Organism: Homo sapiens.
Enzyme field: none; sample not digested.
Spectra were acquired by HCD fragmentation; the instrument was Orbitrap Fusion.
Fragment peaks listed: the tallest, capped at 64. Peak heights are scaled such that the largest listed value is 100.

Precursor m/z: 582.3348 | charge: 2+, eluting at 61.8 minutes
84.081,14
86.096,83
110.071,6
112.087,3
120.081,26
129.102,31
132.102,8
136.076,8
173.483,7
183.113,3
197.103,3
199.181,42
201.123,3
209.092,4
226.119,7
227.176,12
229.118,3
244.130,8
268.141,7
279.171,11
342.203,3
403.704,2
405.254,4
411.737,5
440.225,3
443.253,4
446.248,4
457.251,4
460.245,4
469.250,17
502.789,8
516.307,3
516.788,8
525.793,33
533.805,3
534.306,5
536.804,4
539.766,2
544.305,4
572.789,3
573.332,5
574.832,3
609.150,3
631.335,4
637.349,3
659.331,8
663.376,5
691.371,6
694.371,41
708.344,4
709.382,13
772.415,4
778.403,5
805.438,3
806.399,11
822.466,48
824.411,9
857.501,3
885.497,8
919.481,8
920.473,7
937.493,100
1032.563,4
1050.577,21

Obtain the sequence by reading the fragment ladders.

The neutral mass is 1162.655 Da for the 2+ precursor at m/z 582.3348.

Reading the y ions from the C-terminus, with water plus a proton (19.018) as the start:
y1 132.102: +113.084 = L/I
y2 279.171: +147.069 = F
y? 637.349: +358.178 = residues not identified by this step
y? 694.371: +57.022 = G
y? 822.466: +128.095 = K
y? 937.493: +115.027 = D
y? 1050.577: +113.084 = L/I
Last y ion to whole peptide (MH+): 113.09 = L/I

b series (read from the N-terminus; start 1.007, a proton):
b2 227.176: +226.169 = a mass that would fit L/I + L/I
b3 342.203: +115.027 = D
b? 885.497: +543.294 = residues not identified by this step
b? 1032.563: +147.066 = F
Remainder from the last b ion to MH+ minus water: 113.09 = L/I

The steps fix LLDKG(358.178 Da)FL, where a mass stands for residues that they leave open. L is written for L/I.

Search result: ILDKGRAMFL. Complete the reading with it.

RAM accounts for the 358.178 gap (calc. 358.179).
The peptide's calculated mass is 1162.653 Da.

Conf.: confident
Marked peaks: 84.08 imm(K-17), 86.10 imm(L/I), 112.09 imm(R-17), 120.08 imm(F), 132.10 y1, 199.18 a2, 201.12 int LD-28, 227.18 b2, 229.12 int LD, 244.13 int DK, 279.17 y2, 342.20 b3, 411.74 y7^2, 443.25 b8^2, 457.25 int DKGR, 460.25 y8-18^2, 469.25 y8^2, 516.79 b9^2, 525.79 y9^2, 573.33 parent-18^2, 637.35 y5, 694.37 y6, 805.44 y7-17, 822.47 y7, 857.50 a8, 885.50 b8, 919.48 y8-18, 920.47 y8-17, 937.49 y8, 1032.56 b9, 1050.58 y9